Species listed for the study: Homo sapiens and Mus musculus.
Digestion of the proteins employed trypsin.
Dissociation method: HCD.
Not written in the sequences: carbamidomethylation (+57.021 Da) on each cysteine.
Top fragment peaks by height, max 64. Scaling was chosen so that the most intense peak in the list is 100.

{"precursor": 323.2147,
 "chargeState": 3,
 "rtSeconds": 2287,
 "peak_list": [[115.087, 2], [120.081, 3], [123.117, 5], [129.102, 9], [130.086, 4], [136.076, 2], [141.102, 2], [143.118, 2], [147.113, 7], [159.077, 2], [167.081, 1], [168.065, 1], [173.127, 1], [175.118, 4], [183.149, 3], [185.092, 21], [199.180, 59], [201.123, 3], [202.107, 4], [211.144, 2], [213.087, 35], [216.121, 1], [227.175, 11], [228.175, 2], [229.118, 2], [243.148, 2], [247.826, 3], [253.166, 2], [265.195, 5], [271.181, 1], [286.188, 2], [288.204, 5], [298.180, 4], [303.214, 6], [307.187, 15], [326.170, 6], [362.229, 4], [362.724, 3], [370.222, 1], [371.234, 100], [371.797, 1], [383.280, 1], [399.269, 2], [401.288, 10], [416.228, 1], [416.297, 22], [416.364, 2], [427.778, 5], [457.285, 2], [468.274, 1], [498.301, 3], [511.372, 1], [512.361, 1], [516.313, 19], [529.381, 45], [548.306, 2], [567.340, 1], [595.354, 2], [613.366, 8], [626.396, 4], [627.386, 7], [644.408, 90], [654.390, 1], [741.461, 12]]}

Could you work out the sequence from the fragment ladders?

With a charge of 3+, the precursor at m/z 323.2147 amounts to 966.622 Da as a neutral molecule.

y ladder as read from the C-terminus, with water plus a proton (19.018) as the base:
y1 147.113: +128.095 = K
y2 303.214: +156.101 = R
y3 416.297: +113.083 = L/I
y4 529.381: +113.084 = L/I
y5 644.408: +115.027 = D
y6 741.461: +97.053 = P
MH+ exceeds the last y ion by 226.17, corresponding to possibly L/I + L/I

What the steps support is <gap 226.17>PDLLRK; they leave the rest open. Any L could be I.

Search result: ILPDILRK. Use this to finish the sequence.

IL accounts for the 226.17 gap (calc. 226.168).
Peptide mass: 966.623 Da (calculated).

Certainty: very high, 99%
Matched peaks: y(1)-H2O 129.102, y(1)-NH3 130.086, y(1) 147.113, internal LP-CO 183.149, internal PD-CO 185.092, a(2) 199.180, internal DI-CO 201.123, internal LP 211.144, internal PD 213.087, b(2) 227.175, b(2) 13C 228.175, internal DI 229.118, y(6)+++ 247.826, y(4)++ 265.195, y(2)-NH3 286.188, y(2) 303.214, internal LPD 326.170, y(6)-H2O++ 362.229, y(6)-NH3++ 362.724, y(6)++ 371.234, y(3)-NH3 399.269, y(3) 416.297, y(7)++ 427.778, internal DILR 498.301, y(4)-H2O 511.372, y(4) 529.381, internal PDILR 595.354, y(5)-H2O 626.396, y(5)-NH3 627.386, y(5) 644.408, y(6) 741.461